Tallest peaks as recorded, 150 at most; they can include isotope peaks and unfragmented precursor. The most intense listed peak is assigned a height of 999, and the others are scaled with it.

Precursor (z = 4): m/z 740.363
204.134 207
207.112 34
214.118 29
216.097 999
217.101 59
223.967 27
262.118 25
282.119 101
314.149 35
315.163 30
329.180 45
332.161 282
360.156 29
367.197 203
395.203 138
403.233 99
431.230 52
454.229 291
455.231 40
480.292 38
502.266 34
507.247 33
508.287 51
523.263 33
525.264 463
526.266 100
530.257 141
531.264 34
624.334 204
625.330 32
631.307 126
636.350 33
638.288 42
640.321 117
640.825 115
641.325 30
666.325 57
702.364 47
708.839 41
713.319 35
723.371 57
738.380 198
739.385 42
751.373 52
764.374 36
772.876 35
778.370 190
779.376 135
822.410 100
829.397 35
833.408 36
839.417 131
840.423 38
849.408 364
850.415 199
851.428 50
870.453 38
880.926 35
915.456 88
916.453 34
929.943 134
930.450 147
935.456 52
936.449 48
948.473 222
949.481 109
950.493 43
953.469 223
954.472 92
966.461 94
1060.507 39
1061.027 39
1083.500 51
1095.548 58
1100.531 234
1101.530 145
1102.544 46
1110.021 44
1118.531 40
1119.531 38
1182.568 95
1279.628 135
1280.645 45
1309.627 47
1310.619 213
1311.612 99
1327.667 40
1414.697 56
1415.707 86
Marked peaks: 204.134 y2 | 214.118 internal VN | 216.097 b2 | 217.101 b2 iso1 | 262.118 internal FN | 282.119 internal GSH | 315.163 internal SQV | 329.180 b3 | 367.197 y3 | 395.203 internal IGSH | 454.229 y4 | 455.231 y4 iso1 | 507.247 y5-H2O | 525.264 y5 | 526.266 y5 iso1 | 624.334 y6 | 631.307 b12-NH3++ | 723.371 b7 | 738.380 y7 | 739.385 y7 iso1 | 772.876 b14++ | 822.410 y8-NH3 | 829.397 y22+++ | 839.417 y8 | 840.423 y8 iso1 | 929.943 b17++ | 930.450 b17++ iso1 | 935.456 y9-H2O | 953.469 y9 | 954.472 y9 iso1 | 966.461 b9 | 1060.507 b19++ | 1083.500 y10-NH3 | 1100.531 y10 | 1101.530 y10 iso1 | 1110.021 y20-NH3++ | 1118.531 y20++ | 1182.568 y11-NH3 | 1310.619 y12-NH3 | 1311.612 y12-NH3 iso1 | 1327.667 y12 | 1414.697 y13 | 1415.707 y13 iso1
Best candidate: SQIGSHLQDVVNEHSQVFNTNVASYGK (confidence 0.99)
Chemical formula: C127H196N38O44 | Intensity explained: 61% | Bonds covered: 16 of 26 | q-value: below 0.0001 | Protein: Exocyst complex component SEC8 (SEC8, P32855) | Residues: 83-109 | Protein's organism: Saccharomyces cerevisiae

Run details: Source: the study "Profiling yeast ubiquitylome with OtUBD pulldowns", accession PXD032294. The sample was sourced from Saccharomyces cerevisiae. Experimental condition: material: whole cell lysate, affinity pulldown eluate; medium: YPD; time: mid-exponential phase. Proteins were cut into peptides with trypsin. Which instrument? Q Exactive.